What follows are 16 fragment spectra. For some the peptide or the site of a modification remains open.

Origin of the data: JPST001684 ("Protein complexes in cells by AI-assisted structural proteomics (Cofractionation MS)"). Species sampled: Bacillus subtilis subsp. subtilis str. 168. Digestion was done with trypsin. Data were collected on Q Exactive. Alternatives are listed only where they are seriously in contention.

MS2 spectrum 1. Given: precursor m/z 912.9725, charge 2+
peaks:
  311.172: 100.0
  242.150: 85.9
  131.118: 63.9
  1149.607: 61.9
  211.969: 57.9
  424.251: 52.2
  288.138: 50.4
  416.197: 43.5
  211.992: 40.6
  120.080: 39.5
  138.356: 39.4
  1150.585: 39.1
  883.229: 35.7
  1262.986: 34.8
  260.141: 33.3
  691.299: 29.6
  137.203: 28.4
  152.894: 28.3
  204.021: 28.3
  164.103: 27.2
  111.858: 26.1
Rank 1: IQC[+71.0371]LFPGFQLLEAM[+15.9949]K, 0.60
Assigned peaks: 120.080 immonium F, 242.150 b2, 416.197 b3, 1149.607 y10

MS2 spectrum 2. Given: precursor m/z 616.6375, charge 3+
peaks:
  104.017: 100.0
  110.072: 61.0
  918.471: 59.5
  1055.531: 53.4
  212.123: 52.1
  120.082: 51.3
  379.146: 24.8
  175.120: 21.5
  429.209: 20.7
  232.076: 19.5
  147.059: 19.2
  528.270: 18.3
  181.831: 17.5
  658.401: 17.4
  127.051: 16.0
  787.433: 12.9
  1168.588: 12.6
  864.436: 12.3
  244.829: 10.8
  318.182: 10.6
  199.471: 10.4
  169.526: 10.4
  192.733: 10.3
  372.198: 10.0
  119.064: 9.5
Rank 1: C[+71.0371]GFLGMLHMEIIQER, 0.90
Assigned peaks: 110.072 immonium H, 120.082 immonium F, 147.059 a1, 175.120 y1, 232.076 b2, 318.182 GFL internal, 379.146 b3, 528.270 y8 2+, 787.433 y6, 918.471 y7, 1055.531 y8

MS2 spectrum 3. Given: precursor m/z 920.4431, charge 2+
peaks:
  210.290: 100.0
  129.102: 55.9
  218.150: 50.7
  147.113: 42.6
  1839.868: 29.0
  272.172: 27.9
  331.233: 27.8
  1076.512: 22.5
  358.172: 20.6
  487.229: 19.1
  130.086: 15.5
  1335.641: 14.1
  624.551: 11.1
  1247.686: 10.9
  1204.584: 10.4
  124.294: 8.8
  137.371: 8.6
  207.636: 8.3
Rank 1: TGAGAFMKTEEDAAELAK, 0.90
Assigned peaks: 129.102 y1-H2O, 130.086 y1-NH3, 147.113 y1, 218.150 y2, 331.233 y3, 358.172 b5, 487.229 b6-H2O, 1076.512 y10, 1335.641 y12, 1839.868 precursor

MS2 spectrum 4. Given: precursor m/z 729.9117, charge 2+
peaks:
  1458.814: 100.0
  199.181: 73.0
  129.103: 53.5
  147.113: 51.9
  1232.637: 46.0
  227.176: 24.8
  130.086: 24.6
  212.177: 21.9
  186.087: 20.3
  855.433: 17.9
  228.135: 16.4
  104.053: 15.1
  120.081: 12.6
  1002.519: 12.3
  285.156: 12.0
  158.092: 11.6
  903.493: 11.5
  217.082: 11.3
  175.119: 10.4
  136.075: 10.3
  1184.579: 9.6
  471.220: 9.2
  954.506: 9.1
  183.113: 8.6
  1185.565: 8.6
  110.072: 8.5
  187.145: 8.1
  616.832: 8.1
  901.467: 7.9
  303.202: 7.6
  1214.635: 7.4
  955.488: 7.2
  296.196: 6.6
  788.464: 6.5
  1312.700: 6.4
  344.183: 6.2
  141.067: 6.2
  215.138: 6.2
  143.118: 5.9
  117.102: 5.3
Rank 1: LLSELDTRVEGVK, 0.90
Assigned peaks: 129.103 y1-H2O, 130.086 y1-NH3, 147.113 y1, 199.181 a2, 227.176 b2, 296.196 b3-H2O, 303.202 y3, 616.832 y11 2+, 788.464 y7, 903.493 y8, 1214.635 y11-H2O, 1232.637 y11, 1312.700 b12, 1458.814 precursor

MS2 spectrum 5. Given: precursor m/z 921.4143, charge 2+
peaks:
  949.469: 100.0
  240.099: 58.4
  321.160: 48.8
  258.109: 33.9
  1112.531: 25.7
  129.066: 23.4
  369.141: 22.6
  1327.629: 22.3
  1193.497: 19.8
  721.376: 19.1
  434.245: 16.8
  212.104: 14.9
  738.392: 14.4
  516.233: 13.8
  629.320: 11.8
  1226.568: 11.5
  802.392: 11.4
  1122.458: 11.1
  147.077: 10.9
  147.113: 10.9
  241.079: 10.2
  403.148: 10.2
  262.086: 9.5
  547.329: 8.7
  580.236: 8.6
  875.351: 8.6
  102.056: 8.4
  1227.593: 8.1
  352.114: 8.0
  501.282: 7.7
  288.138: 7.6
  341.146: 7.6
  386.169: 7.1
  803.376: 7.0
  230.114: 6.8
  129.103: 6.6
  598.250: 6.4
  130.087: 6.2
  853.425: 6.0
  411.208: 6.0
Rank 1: EQEQTNYPMC[+71.0371]LLC[+71.0371]K, 0.90
Assigned peaks: 102.056 a1, 129.103 y1-H2O, 130.087 y1-NH3, 147.113 y1, 230.114 a2, 240.099 b2-H2O, 258.109 b2, 288.138 C[+71.0371]L internal, 321.160 y2, 369.141 b3-H2O, 386.169 QEQ internal, 403.148 PMC[+71.0371] internal, 434.245 y3, 516.233 PMC[+71.0371]L internal, 547.329 y4, 598.250 b5-H2O, 629.320 PMC[+71.0371]LL internal, 721.376 y5, 875.351 b7-H2O, 949.469 y7, 1112.531 y8, 1226.568 y9, 1327.629 y10

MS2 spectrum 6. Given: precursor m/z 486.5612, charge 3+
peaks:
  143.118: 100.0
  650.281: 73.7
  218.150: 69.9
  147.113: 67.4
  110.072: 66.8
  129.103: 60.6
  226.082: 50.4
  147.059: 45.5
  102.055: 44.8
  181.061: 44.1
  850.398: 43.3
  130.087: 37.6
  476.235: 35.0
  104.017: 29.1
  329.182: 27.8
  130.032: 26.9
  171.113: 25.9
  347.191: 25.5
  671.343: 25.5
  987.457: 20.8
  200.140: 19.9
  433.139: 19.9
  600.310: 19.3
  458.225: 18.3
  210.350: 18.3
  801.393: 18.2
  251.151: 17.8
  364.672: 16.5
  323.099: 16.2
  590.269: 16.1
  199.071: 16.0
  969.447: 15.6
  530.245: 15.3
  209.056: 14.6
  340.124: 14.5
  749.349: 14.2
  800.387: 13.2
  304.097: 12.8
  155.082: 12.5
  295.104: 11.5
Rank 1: ENNLHTVC[+71.0371]EEAK, 0.90
Assigned peaks: 102.055 a1, 110.072 immonium H, 129.103 y1-H2O, 130.087 y1-NH3, 147.113 y1, 200.140 y2-H2O, 218.150 y2, 226.082 b2-H2O, 251.151 LH internal, 304.097 C[+71.0371]E internal, 329.182 y3-H2O, 340.124 b3-H2O, 347.191 y3, 433.139 C[+71.0371]EE internal, 458.225 y4-H2O, 476.235 y4, 590.269 b5-H2O, 650.281 y5, 749.349 y6, 850.398 y7, 969.447 y8-H2O, 987.457 y8

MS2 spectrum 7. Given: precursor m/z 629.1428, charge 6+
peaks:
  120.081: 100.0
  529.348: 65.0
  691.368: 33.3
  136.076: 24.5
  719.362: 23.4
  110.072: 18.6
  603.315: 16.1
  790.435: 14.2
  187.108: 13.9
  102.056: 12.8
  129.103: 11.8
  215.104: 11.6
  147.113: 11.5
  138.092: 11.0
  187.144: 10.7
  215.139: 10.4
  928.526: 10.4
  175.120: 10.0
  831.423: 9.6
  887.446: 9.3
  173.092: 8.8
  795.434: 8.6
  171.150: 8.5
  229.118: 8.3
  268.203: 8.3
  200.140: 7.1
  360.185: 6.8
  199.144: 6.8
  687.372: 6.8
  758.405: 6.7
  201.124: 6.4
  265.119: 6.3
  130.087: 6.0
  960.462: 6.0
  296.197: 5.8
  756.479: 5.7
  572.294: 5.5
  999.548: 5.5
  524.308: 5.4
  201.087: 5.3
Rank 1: FNRPGFVDVLEHLSETFANDREHVEDIAENAAK, 0.60
Assigned peaks: 102.056 immonium E, 110.072 immonium H, 120.081 immonium F, 129.103 y1-H2O, 130.087 y1-NH3, 147.113 y1, 200.140 y2-H2O, 201.124 y2-NH3, 360.185 b6 2+, 572.294 b5, 603.315 y6, 691.368 a6, 719.362 b6, 831.423 y8, 960.462 y9

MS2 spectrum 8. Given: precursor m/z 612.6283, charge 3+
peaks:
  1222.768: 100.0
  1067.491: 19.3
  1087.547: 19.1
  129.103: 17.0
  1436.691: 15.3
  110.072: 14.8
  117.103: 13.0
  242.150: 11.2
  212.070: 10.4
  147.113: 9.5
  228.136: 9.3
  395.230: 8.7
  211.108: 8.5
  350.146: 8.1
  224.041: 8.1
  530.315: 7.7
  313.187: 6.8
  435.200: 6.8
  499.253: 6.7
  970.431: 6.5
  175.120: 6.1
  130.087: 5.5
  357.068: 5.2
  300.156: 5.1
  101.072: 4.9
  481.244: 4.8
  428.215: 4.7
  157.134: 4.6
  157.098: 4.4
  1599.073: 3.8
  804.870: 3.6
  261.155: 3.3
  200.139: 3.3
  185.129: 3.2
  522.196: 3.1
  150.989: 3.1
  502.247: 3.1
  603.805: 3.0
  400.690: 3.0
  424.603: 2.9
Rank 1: VQGDPDHPVTAGNIC[+71.0371]NK, 0.90
Assigned peaks: 101.072 immonium Q, 110.072 immonium H, 129.103 y1-H2O, 130.087 y1-NH3, 147.113 y1, 200.139 a2, 211.108 b2-NH3, 228.136 b2, 261.155 y2, 350.146 PDH internal, 435.200 y3, 603.805 y11-H2O 2+, 804.870 y15 2+, 1087.547 y10, 1436.691 y13

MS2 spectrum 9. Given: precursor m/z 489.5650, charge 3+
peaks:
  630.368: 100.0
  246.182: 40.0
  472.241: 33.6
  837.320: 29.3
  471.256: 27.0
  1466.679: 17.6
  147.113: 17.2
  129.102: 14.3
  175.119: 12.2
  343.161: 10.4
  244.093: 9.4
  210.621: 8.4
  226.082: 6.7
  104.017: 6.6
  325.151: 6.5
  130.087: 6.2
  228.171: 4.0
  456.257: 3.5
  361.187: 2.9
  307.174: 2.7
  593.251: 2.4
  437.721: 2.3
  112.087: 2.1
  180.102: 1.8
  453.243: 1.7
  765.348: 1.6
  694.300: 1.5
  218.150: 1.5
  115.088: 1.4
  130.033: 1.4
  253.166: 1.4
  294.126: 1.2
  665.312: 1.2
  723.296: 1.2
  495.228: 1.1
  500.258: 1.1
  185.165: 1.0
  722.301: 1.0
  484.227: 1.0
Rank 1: C[+71.0371]FRDEDLRADR, 0.90
Assigned peaks: 112.087 immonium R-NH3, 175.119 y1, 294.126 a2, 307.174 y5-NH3 2+, 361.187 y3, 437.721 y7 2+, 456.257 DLRA internal, 500.258 y4-NH3, 593.251 b4, 630.368 y5, 694.300 a5, 722.301 b5, 837.320 b6, 1466.679 precursor

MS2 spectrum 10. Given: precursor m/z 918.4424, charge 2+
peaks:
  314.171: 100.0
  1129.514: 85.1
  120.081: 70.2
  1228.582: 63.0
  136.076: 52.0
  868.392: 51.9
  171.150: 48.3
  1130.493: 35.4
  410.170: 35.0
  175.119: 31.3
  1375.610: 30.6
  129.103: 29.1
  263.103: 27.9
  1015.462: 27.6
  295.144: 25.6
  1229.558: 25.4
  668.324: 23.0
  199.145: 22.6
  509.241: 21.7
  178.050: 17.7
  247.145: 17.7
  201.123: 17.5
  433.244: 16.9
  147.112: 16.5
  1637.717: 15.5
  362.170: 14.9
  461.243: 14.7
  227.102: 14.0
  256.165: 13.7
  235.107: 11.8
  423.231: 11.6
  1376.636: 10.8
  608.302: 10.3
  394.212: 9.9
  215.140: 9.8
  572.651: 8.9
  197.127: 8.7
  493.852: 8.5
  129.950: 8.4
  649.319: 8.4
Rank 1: VVDFFVNFAEAC[+71.0371]FTR, 0.90
Assigned peaks: 120.081 immonium F, 171.150 a2, 175.119 y1, 199.145 b2, 235.107 DF-CO internal, 247.145 FV internal, 263.103 DF internal, 295.144 FF internal, 314.171 b3, 362.170 VDF internal, 394.212 FFV internal, 410.170 DFF internal, 423.231 y3, 433.244 a4, 461.243 b4, 509.241 VDFF internal, 608.302 b5, 668.324 y5, 868.392 y7, 1015.462 y8, 1129.514 y9, 1228.582 y10, 1637.717 y13

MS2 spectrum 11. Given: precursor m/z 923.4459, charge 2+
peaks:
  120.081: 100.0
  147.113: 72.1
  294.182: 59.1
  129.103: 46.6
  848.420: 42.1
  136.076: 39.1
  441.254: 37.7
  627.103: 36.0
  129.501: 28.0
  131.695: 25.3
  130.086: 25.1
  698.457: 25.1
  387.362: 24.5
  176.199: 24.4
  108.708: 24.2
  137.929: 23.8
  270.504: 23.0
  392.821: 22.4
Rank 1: RYQLSAEPDVMDFFK, 0.90
Assigned peaks: 120.081 immonium F, 129.103 y1-H2O, 130.086 y1-NH3, 136.076 immonium Y, 147.113 y1, 294.182 y2, 441.254 y3, 848.420 b7

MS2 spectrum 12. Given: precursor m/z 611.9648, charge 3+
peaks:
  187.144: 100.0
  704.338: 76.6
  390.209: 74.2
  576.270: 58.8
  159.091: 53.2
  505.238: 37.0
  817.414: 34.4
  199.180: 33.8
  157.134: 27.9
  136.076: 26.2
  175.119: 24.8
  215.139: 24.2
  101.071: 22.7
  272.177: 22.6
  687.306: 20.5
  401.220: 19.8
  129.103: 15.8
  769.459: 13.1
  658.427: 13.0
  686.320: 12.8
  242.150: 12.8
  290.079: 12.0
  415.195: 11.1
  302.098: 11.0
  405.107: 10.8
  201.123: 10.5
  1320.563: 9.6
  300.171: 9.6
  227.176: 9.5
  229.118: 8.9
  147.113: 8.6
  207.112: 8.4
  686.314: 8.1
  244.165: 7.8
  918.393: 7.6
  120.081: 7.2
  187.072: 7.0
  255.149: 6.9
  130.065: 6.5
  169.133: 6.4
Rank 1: TIWIDC[+71.0371]DVIQADGGTR, 0.90
Assigned peaks: 101.071 immonium Q, 159.091 immonium W, 175.119 y1, 187.072 AD internal, 187.144 a2, 201.123 ID-CO internal, 215.139 b2, 229.118 ID internal, 242.150 IQ internal, 272.177 IW-CO internal, 290.079 DC[+71.0371] internal, 300.171 IW internal, 390.209 y4, 401.220 b3, 405.107 DC[+71.0371]D internal, 415.195 WID internal, 505.238 y5, 576.270 y6, 686.320 y7-H2O, 687.306 y7-NH3, 704.338 y7, 817.414 y8, 918.393 b7, 1320.563 y12

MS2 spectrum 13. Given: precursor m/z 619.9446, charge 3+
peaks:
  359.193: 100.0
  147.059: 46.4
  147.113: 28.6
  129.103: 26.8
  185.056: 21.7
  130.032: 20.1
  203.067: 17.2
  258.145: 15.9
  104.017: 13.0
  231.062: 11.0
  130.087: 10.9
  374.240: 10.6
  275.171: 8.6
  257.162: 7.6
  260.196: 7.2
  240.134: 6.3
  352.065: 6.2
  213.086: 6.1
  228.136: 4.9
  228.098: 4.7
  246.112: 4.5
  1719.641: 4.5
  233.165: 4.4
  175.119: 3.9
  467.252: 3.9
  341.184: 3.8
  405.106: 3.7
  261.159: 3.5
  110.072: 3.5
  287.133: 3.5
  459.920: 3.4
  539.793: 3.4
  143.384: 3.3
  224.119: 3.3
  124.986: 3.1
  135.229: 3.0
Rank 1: DDC[+71.0371]GTQAYHDHGIVQK, 0.90
Assigned peaks: 110.072 immonium H, 129.103 y1-H2O, 130.087 y1-NH3, 147.113 y1, 203.067 a2, 231.062 b2, 257.162 y2-H2O, 258.145 y2-NH3, 275.171 y2, 287.133 GTQ internal, 374.240 y3, 405.106 b3, 467.252 y8 2+

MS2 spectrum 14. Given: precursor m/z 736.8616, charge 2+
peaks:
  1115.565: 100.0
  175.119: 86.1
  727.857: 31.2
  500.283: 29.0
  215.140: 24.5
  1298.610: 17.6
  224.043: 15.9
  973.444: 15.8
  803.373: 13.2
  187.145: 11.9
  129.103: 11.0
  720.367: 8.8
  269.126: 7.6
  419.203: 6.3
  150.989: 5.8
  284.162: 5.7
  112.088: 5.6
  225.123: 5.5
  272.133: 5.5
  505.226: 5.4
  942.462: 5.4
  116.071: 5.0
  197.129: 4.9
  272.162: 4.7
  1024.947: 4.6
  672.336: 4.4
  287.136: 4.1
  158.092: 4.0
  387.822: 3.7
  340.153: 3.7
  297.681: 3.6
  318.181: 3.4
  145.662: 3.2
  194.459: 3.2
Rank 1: EIDGVRC[+71.0371]EPVER, 0.90
Assigned peaks: 112.088 immonium R-NH3, 158.092 y1-NH3, 175.119 y1, 197.129 PV internal, 215.140 a2, 225.123 b2-H2O, 287.136 y2-NH3, 340.153 b3-H2O, 500.283 y4, 672.336 y11 2+, 727.857 precursor-H2O 2+, 803.373 y6, 973.444 b8, 1115.565 y9, 1298.610 b11

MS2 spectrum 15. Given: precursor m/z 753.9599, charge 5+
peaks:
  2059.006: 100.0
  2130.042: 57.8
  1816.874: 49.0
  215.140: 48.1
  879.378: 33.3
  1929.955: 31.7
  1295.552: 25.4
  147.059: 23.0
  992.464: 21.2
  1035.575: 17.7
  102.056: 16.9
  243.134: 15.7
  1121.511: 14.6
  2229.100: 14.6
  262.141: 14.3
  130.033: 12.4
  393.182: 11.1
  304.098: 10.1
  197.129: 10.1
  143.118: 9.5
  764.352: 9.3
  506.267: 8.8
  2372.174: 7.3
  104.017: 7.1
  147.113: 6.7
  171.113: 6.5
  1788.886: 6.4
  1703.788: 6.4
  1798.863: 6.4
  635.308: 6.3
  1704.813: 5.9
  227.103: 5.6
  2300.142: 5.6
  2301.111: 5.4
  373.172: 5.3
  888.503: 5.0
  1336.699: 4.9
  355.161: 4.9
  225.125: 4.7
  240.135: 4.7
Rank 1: EIPEEYKEQAEELRNSLIEAVC[+71.0371]ELDEELMDK, 0.90
Assigned peaks: 102.056 a1, 143.118 AV-CO internal, 147.113 y1, 171.113 AV internal, 215.140 a2, 225.125 b2-H2O, 227.103 PE internal, 243.134 b2, 262.141 y2, 304.098 C[+71.0371]E internal, 393.182 y3, 506.267 y4, 635.308 y5, 764.352 y6, 879.378 y7, 992.464 y8, 1121.511 y9, 1295.552 y10, 1704.813 y28-H2O 2+, 2059.006 b17, 2372.174 b20

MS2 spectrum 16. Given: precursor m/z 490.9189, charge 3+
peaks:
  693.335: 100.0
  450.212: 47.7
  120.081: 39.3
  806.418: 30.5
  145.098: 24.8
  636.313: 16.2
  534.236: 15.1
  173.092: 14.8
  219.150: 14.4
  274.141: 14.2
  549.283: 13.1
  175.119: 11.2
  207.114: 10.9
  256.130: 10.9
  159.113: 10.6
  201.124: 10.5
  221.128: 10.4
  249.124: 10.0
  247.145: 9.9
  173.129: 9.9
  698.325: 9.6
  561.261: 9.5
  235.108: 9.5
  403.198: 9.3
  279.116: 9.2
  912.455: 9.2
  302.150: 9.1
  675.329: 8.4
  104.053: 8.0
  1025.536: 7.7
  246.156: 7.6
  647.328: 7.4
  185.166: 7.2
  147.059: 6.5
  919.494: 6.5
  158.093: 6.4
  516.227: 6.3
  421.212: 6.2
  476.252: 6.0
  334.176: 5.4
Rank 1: TATFMILGSVC[+71.0371]TR, 0.90
Assigned peaks: 104.053 immonium M, 120.081 immonium F, 145.098 a2, 158.093 y1-NH3, 173.092 b2, 175.119 y1, 221.128 TF-CO internal, 249.124 TF internal, 256.130 b3-H2O, 274.141 b3, 279.116 FM internal, 403.198 b4-H2O, 421.212 b4, 450.212 y3, 534.236 b5-H2O, 549.283 y4, 636.313 y5, 647.328 b6-H2O, 675.329 y6-H2O, 693.335 y6, 806.418 y7, 919.494 y8